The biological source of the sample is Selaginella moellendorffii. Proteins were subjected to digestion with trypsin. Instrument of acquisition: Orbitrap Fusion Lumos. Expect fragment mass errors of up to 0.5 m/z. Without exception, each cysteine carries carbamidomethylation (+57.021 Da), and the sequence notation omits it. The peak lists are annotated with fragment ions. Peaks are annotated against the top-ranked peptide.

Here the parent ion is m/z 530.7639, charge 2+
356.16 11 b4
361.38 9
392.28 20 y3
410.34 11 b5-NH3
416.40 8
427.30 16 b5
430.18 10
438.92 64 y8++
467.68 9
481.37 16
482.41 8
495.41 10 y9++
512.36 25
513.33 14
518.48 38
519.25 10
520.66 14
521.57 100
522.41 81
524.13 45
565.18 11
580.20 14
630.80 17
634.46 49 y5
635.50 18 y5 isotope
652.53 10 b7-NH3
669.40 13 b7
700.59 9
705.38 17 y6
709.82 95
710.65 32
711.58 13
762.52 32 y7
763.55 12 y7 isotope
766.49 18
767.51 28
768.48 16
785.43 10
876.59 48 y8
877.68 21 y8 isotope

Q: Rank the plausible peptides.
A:
1. AINGALECGR | firm, 99%

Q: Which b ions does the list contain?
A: b4, b5 and b7.